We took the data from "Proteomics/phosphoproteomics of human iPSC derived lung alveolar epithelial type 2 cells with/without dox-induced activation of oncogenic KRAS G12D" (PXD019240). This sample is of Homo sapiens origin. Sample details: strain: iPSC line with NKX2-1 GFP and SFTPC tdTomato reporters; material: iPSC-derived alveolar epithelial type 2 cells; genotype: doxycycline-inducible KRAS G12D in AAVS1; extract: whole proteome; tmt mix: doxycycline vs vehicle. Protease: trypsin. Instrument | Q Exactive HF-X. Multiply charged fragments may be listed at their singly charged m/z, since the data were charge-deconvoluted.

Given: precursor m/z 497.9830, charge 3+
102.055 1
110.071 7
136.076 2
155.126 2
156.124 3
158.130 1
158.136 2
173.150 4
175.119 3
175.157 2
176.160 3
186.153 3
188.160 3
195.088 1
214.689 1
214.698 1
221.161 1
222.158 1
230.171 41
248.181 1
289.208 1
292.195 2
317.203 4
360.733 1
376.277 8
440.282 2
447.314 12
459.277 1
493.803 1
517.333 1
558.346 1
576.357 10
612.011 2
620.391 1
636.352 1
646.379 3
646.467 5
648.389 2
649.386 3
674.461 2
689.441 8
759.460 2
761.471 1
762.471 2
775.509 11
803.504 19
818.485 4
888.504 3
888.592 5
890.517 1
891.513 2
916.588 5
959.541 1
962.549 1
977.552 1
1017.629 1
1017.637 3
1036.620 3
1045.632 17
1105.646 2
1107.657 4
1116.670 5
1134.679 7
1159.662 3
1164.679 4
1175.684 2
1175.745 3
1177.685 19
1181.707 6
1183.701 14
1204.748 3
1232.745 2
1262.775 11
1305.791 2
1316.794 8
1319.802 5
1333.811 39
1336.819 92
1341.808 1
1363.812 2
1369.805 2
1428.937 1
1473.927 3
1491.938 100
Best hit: [TMT6plex]-SK[TMT6plex]EIEAK[TMT6plex], medium; alternatively [TMT6plex]-SK[TMT6plex]ELEAK[TMT6plex], very low
Neutral mass: 1490.927 Da
Annotation under the best match: 102.06 immonium E | 230.17 tag ion | 289.21 a1 | 317.20 b1 | 376.28 y1 | 447.31 y2 | 558.35 y3-H2O | 576.36 y3 | 646.47 a2 | 674.46 b2 | 689.44 y4 | 775.51 a3 | 803.50 b3 | 818.49 y5 | 888.59 a4 | 916.59 b4 | 1017.64 a5 | 1045.63 b5 | 1116.67 b6 | 1175.75 y6 | 1491.94 parent